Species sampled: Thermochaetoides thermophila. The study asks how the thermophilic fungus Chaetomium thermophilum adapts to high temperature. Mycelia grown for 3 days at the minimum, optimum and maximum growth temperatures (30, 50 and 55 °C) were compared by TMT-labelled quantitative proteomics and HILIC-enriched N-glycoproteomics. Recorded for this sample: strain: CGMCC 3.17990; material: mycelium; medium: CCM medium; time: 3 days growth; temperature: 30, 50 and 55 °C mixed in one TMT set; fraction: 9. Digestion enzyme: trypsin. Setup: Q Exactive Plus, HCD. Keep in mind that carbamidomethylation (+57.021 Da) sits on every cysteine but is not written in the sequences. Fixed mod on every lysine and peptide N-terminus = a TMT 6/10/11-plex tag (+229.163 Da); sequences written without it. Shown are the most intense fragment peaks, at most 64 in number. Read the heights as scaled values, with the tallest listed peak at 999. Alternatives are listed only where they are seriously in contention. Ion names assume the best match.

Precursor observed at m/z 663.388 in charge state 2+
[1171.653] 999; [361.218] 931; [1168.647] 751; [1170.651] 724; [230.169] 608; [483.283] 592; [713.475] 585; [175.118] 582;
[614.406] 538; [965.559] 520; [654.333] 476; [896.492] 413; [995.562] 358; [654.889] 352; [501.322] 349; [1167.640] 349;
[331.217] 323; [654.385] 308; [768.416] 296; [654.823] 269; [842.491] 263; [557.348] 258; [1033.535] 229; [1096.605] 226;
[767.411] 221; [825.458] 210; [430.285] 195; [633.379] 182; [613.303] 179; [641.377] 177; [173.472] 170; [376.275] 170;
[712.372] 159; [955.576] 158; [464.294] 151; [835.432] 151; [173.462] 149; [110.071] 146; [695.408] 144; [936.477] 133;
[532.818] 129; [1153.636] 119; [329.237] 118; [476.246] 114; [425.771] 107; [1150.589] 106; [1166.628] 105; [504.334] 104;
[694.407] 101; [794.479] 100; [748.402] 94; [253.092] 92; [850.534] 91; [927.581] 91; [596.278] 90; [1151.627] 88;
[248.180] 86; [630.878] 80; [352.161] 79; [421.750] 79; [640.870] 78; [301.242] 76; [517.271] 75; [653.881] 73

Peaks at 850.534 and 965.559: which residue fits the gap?
The gap comes to 115.025. The residue that fits is aspartate (D), residue mass 115.027.

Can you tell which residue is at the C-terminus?
R, that is, arginine.

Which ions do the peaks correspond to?
imm H (110.071); y1+ (175.118); cleaved tag (230.169); int. HD (253.092); b1+ (331.217); int. VHD (352.161); y3+ (361.218); b6++ (425.771); b2+ (430.285); y4+ (476.246); b7++ (483.283); b3+ (501.322); b8++ (532.818); y5-NH3+ (596.278); y5+ (613.303); b4+ (614.406); precursor-H2O++ (654.385); precursor-H2O++ isotope (654.889); y6+ (712.372); b5+ (713.475); y7+ (825.458); b6+ (850.534); y8+ (896.492); b7+ (965.559); y9+ (995.562)

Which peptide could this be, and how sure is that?
1. TVALVHDVSR	confident, 99%

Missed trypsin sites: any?
Missed sites: 0.

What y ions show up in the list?
y1, y3, y4, y5, y6, y7, y8 and y9.